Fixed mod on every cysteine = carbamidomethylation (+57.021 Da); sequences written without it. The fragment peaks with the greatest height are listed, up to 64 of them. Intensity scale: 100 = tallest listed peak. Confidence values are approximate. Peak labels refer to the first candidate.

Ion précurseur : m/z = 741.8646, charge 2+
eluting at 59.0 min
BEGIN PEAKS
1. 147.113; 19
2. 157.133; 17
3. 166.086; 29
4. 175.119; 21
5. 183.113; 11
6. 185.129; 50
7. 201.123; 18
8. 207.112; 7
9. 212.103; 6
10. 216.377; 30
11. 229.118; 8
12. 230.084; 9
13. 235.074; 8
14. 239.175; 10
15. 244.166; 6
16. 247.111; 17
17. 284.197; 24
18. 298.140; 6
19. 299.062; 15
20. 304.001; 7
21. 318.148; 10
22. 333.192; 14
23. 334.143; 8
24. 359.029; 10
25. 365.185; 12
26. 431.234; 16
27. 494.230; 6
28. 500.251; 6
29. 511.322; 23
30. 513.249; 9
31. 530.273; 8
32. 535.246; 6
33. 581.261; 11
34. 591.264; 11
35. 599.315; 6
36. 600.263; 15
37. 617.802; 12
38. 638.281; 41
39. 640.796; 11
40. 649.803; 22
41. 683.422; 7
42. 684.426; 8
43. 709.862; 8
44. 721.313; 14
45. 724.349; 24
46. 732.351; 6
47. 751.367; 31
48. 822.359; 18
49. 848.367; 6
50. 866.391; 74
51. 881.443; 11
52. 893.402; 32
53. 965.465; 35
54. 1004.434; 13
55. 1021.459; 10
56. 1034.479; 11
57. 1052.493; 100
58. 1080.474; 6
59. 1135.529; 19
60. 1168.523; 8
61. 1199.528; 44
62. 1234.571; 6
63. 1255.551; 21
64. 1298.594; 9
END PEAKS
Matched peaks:
147.11	y1+
365.19	y3+
494.23	y4+
581.26	y5+
638.28	y6+
751.37	y7+
866.39	y8+
965.47	y9+
1052.49	y10+
1199.53	y11+
600.26	y11++
1298.59	y12+
649.80	y12++
185.13	b2+
284.20	b3+
431.23	b4+
1034.48	y10-H2O+
1135.53	y11-CH4SO+
591.26	y11-H2O++
617.80	y12-CH4SO++
640.80	y12-H2O++
500.25	b5-H2O+
157.13	a2+
709.86	precursor-CH4SO++
201.12	int. DL-CO
229.12	int. DL
235.07	int. M[Oxidation]S
247.11	int. VM[Oxidation]
318.15	int. AVM[Oxidation]
334.14	int. VM[Oxidation]S
Call: LAVM[Oxidation]SVDLGSESMK (prob. 0.99)
PTMs: oxidation on M4 | Elemental formula: C61H107N15O23S2 | Calculated monoisotopic mass: 1481.7106 Da | Share of listed intensity explained: 62% | Bond coverage: 11 of 13 | Source protein: Hypoxia up-regulated protein 1 (HYOU1, A0A3Q1MJM1) | Precursor neutral mass: 1481.715 Da | Termini: one end was not made by the enzyme | Stretches of unproven order: L1-A2, S12-M13

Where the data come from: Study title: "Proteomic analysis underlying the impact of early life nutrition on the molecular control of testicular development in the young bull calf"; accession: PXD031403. The analysed material came from Bos taurus. Experimental condition: material: testes parenchyma. Peptides were produced with trypsin as the protease. Acquired on Q Exactive with HCD.